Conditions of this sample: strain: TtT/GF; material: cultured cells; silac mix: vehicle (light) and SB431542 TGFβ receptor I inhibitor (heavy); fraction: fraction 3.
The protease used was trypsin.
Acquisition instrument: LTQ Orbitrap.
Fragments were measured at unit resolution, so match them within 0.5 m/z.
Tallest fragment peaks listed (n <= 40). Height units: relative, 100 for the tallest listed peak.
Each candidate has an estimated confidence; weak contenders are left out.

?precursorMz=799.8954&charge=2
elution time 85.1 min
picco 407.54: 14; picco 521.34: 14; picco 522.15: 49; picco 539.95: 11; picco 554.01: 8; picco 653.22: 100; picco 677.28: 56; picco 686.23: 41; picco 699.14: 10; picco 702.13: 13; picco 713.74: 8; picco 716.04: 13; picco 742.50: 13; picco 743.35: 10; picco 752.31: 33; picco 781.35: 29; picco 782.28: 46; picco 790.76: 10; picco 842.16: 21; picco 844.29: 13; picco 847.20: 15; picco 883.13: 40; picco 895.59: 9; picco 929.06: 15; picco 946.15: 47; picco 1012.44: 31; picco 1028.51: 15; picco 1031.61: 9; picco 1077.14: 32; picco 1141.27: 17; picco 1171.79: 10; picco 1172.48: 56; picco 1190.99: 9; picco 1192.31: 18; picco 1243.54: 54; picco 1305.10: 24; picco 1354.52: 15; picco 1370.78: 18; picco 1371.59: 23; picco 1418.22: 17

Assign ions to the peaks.
y4+ at 522.15 | y5+ at 653.22 | y11++ at 686.23 | b6-NH3+ at 699.14 | b6+ at 716.04 | y6+ at 752.31 | prec-H2O++ at 790.76 | b7+ at 847.20 | y7+ at 883.13 | b8+ at 946.15 | y8+ at 1012.44 | b9+ at 1077.14 | y9+ at 1172.48 | b10+ at 1192.31 | y10+ at 1243.54 | y11-NH3+ at 1354.52 | y11+ at 1371.59

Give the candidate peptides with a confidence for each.
VQQAC(+57.02)EMVMDILR(+6.02)
Chance of being right: 0.99

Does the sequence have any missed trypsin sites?
There are none.

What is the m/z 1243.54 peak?
It is y10+ at m/z 1243.54: the last 10 residues (ACEMVMDILR), charge 1+.